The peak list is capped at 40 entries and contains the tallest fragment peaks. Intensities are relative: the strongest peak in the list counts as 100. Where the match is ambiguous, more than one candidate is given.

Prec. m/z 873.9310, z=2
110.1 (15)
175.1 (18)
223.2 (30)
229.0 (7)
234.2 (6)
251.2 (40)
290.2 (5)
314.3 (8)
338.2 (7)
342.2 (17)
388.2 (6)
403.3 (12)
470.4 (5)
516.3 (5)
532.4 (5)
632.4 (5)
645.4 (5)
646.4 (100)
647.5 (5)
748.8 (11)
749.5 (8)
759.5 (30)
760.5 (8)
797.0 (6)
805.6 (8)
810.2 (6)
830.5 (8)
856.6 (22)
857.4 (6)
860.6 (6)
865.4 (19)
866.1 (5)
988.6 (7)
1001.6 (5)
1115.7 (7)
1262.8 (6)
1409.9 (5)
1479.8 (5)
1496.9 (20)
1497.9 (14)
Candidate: HLSFFNNKPNENASK
Posterior probability: 99%
Runners-up: n/a
Theoretical neutral mass: 1745.8485 Da
Bonds covered: 9 of 14
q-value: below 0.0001
Source protein: Transmembrane protein (TGME49_225555, A0A125YN67)
Fragment annotation:
110.1 (15) "none"
175.1 (18) "none"
223.2 (30) "a2"
229.0 (7) "none"
234.2 (6) "y2"
251.2 (40) "b2"
290.2 (5) "none"
314.3 (8) "none"
338.2 (7) "b3"
342.2 (17) "none"
388.2 (6) "none"
403.3 (12) "none"
470.4 (5) "none"
516.3 (5) "none"
532.4 (5) "none"
632.4 (5) "b5"
645.4 (5) "y6-NH3"
646.4 (100) "none"
647.5 (5) "none"
748.8 (11) "none"
749.5 (8) "none"
759.5 (30) "y7"
760.5 (8) "y7 isotope"
797.0 (6) "none"
805.6 (8) "y14++"
810.2 (6) "none"
830.5 (8) "none"
856.6 (22) "none"
857.4 (6) "none"
860.6 (6) "b7"
865.4 (19) "none"
866.1 (5) "none"
988.6 (7) "b8"
1001.6 (5) "y9"
1115.7 (7) "y10"
1262.8 (6) "y11"
1409.9 (5) "y12"
1479.8 (5) "y13-NH3"
1496.9 (20) "y13"
1497.9 (14) "y13 isotope"

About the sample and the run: The sample originates from Toxoplasma gondii. The proteins were cleaved with trypsin. The peptides were measured on Orbitrap Eclipse. Expect fragment mass errors of up to 0.5 m/z.